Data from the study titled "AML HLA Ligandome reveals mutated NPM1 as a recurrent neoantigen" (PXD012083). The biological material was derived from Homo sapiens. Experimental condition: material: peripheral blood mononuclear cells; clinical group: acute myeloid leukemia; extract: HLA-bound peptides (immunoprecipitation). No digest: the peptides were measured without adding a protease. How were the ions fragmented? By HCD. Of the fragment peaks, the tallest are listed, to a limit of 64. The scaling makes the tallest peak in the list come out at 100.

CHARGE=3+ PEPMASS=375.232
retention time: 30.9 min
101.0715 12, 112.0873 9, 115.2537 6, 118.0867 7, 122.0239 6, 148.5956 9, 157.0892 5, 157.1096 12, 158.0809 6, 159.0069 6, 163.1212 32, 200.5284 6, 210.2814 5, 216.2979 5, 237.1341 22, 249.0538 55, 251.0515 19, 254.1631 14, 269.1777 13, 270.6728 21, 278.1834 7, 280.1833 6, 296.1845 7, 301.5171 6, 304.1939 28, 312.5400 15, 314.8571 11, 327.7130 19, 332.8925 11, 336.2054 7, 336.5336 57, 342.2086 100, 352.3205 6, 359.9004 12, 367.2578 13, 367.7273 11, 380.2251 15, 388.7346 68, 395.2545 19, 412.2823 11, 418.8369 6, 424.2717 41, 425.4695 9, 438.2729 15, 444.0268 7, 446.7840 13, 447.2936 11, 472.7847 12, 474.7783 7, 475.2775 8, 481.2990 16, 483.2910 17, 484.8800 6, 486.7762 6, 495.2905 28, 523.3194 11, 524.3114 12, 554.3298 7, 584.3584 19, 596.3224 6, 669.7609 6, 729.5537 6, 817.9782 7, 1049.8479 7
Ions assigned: 118.09 = y1 +V, 584.36 = y5, 157.11 = b2²⁺ +RR, 412.28 = b3 +V, 270.67 = b4²⁺ +Q, 446.78 = b7²⁺ +PRV, 296.18 = b2-NH3, 148.60 = b2-NH3²⁺, 395.25 = b3-NH3, 523.32 = b4-NH3, 388.73 = b6-NH3²⁺, 438.27 = b7-NH3²⁺, 495.29 = b8-NH3²⁺, 101.07 = imm Q, 112.09 = imm R-NH3
Leading candidate: RRVQPRVNV (99%)
Modifications: none
Calculated monoisotopic mass: 1122.6734 Da
Intensity explained: 27%
Bonds covered: 5 of 8
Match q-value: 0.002
Protein: HLA class II histocompatibility antigen, DP beta 1 chain (HLA-DPB1, P04440)
Protein positions: 120-128
Precursor neutral mass: 1122.674 Da